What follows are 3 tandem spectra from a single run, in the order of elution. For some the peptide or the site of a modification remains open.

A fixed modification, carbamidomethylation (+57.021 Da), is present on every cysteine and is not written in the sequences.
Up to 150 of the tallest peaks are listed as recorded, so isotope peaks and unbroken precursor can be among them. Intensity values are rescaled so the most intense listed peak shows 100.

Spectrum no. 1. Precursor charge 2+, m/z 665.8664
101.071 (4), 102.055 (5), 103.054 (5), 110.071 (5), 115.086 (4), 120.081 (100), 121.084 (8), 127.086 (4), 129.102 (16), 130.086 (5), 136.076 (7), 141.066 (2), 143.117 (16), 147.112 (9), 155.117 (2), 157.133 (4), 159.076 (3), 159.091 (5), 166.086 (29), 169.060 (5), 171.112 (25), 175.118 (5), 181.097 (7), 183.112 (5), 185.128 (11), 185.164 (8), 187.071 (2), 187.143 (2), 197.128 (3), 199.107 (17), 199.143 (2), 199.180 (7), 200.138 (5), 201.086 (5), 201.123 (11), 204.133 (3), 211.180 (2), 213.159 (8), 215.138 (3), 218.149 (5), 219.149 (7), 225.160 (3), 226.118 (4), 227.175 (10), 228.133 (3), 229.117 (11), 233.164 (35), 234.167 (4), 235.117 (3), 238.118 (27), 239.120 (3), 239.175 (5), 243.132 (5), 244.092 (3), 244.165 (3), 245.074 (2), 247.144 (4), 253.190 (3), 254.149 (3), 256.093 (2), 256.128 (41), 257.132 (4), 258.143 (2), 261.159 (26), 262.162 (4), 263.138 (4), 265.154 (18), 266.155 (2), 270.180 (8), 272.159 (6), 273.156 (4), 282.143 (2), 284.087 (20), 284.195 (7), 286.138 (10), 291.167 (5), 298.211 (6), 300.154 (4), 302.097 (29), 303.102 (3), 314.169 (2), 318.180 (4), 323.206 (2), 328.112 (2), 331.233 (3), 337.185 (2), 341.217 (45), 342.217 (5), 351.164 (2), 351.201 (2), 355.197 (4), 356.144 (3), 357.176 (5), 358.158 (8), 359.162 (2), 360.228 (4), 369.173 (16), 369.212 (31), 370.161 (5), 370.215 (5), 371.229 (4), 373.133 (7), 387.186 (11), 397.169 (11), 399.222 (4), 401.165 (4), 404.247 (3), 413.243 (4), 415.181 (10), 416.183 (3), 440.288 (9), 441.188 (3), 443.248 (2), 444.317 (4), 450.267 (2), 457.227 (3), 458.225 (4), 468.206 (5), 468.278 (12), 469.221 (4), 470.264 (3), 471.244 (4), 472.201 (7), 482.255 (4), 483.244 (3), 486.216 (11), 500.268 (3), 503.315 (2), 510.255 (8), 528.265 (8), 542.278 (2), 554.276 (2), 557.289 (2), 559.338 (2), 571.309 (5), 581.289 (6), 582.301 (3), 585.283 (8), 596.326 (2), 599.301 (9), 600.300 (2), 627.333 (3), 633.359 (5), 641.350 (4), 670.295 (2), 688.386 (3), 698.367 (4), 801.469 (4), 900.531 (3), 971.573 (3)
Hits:
  EGDIIAVPTGIVF | firm, 99%
Peak assignments:
* 120.081 = imm F
* 256.128 = internal PTG
* 369.212 = internal AVPT
* 166.086 = y1
* 302.097 = b3
* 238.118 = internal PTG-H2O
* 284.087 = b3-H2O
* 265.154 = y2
* 468.278 = internal PTGIV
* 387.186 = a4
* 397.169 = b4-H2O
* 286.138 = internal GDI
* 415.181 = b4
* 599.301 = b6
* 121.084 = imm F iso1
* 270.180 = internal GIV
* 528.265 = b5
* 510.255 = b5-H2O
* 284.195 = internal IAV
* 298.211 = internal IIA
* 272.159 = internal TGI
* 581.289 = b6-H2O
* 102.055 = a1
* 633.359 = y6
* 169.060 = b2-H2O
* 370.215 = internal AVPT iso1
* 571.309 = a6
* 698.367 = b7
* 247.144 = y2-H2O
* 355.197 = internal VPTG
* 399.222 = internal GDII
* 360.228 = y3-H2O
* 257.132 = internal PTG iso1
* 371.229 = internal TGIV
* 303.102 = b3 iso1
* 239.120 = internal PTG-H2O iso1
* 254.149 = internal TGI-H2O
* 500.268 = a5
* 159.076 = a2
* 416.183 = b4 iso1
* 600.300 = b6 iso1
* 266.155 = y2 iso1
* 187.071 = b2

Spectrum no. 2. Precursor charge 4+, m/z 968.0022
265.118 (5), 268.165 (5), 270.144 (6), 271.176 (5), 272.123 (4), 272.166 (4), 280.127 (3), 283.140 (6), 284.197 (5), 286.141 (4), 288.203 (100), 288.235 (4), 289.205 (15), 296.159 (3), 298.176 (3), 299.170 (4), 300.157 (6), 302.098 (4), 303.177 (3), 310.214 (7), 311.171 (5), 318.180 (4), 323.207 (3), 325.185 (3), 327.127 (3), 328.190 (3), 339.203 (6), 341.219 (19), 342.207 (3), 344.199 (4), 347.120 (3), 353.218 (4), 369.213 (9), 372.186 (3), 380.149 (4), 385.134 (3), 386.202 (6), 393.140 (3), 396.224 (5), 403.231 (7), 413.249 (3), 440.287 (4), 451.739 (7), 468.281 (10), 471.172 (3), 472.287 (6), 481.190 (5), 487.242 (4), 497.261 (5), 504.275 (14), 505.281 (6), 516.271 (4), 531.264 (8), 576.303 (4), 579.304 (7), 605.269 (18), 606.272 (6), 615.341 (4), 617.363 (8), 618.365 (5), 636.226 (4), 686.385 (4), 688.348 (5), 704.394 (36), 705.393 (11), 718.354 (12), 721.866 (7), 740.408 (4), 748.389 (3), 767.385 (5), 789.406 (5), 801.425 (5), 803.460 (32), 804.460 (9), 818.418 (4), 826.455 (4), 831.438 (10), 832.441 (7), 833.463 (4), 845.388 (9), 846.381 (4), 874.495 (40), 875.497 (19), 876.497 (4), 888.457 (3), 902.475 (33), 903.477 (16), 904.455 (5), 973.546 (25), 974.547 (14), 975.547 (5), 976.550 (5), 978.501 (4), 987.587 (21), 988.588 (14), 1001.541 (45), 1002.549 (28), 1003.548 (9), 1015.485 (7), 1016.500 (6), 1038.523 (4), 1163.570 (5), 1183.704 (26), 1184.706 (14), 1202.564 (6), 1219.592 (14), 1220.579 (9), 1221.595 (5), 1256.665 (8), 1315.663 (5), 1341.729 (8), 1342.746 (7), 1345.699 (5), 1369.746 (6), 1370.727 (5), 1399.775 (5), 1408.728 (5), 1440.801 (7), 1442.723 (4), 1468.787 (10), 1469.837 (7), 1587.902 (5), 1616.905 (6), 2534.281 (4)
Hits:
  FREGDIIAVPTGIVFWM[+15.9949]YNDQDTPVIAVSLTDIR selected as M+1 | fair, 65%
  FREGDIIAVPTGIVFW[+15.9949]MYNDQDTPVIAVSLTDIR selected as M+1 | speculative, 20%
These differ only in where the modification sits.
Peak assignments for the leading candidate:
* 288.203 = y2
* 1001.541 = b9
* 874.495 = y8
* 704.394 = y6
* 902.475 = b8
* 803.460 = y7
* 1002.549 = b9 iso1
* 1183.704 = y11
* 973.546 = a9
* 987.587 = y9
* 875.497 = y8 iso1
* 605.269 = b5
* 903.477 = b8 iso1
* 289.205 = y2 iso1
* 504.275 = y4
* 988.588 = y9 iso1
* 974.547 = a9 iso1
* 1184.706 = y11 iso1
* 718.354 = b6
* 705.393 = y6 iso1
* 831.438 = b7
* 468.281 = internal PTGIV
* 369.213 = internal AVPT
* 804.460 = y7 iso1
* 1003.548 = b9 iso2
* 1256.665 = b12
* 617.363 = y5
* 310.214 = internal PVI
* 832.441 = b7 iso1
* 403.231 = y3
* 451.739 = b8^2+
* 606.272 = b5 iso1
* 1369.746 = b13
* 386.202 = y3-NH3
* 505.281 = y4 iso1
* 975.547 = a9 iso2
* 618.365 = y5 iso1
* 268.165 = internal AVP
* 1399.775 = y13
* 481.190 = internal FWM[+15.9949]
* 271.176 = y2-NH3
* 284.197 = internal IAV
* 976.550 = a9 iso3
* 286.141 = internal GDI
* 686.385 = y6-H2O
* 302.098 = internal EGD
* 876.497 = y8 iso2
* 298.176 = internal VPT
* 393.140 = internal YND

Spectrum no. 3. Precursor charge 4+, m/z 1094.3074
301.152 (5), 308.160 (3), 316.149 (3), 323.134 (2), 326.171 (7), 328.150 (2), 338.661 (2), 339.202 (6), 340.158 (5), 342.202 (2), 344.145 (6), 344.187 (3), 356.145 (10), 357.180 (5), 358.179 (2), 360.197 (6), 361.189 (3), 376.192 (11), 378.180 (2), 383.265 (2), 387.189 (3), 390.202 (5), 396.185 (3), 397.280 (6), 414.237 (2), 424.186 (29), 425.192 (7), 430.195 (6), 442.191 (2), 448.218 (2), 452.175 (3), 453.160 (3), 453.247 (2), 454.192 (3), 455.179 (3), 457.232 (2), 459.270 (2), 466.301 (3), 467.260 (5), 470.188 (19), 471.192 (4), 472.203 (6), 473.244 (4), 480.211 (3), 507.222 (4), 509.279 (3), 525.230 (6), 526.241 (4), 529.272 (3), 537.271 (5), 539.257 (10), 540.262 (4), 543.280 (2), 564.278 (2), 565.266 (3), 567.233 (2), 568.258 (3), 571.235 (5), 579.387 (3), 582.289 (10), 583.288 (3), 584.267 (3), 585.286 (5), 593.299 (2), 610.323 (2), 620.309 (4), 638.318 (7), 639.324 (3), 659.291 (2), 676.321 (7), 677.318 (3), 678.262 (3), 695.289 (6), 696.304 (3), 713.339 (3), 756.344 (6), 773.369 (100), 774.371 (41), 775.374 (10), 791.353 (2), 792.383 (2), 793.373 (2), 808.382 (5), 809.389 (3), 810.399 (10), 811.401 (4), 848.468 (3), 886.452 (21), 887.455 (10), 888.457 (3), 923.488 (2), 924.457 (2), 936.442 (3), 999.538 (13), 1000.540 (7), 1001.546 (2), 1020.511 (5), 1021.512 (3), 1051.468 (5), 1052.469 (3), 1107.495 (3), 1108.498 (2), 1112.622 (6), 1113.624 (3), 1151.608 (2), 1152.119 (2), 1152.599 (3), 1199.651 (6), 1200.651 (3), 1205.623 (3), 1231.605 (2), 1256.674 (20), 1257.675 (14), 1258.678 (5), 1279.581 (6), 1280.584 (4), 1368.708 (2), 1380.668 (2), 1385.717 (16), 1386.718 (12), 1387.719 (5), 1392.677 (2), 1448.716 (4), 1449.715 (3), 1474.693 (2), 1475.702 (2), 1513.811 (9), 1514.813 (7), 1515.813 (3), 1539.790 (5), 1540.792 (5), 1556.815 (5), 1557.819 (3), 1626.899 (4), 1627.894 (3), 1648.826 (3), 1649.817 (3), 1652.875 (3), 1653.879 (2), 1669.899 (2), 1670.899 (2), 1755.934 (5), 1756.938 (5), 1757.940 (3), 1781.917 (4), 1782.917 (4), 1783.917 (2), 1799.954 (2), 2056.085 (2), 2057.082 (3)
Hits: none found

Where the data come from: The peptides result from digestion with trypsin. Fragmentation: HCD.